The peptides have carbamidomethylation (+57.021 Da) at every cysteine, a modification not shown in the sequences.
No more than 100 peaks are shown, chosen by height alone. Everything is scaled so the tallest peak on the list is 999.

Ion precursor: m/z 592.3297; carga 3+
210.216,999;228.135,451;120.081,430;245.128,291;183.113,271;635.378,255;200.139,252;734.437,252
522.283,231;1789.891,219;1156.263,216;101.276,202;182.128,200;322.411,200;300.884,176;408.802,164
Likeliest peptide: QVVQLDNPFVLLFDK [90%]
Chemical formula: C84H131N19O23
Theoretical neutral mass: 1773.9665 Da
Share of listed intensity explained: 39%
Protein: Chaperonin GroEL (groEL, Q0KDR7)
Protein's organism: Cupriavidus necator
Precursor neutral mass: 1773.967 Da
Order not shown by the fragments: Q1-V2, V3-F9, L12-K15
Peaks accounted for: y4 at 522.28, y5 at 635.38, y6 at 734.44, b2 at 228.14, a2 at 200.14, imm F at 120.08

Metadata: The sample was sourced from Cupriavidus necator H16. The sample: strain: Re2058/pCB113 (derived from H16); material: promoter pull-down eluate from crude protein extract; medium: mineral salts medium with canola oil and urea; treatment: promoter DNA pull-down. Peptides were generated by digestion with trypsin. The instrument in this experiment was Q Exactive HF. The software merged each recognised isotope cluster into one peak at charge 1.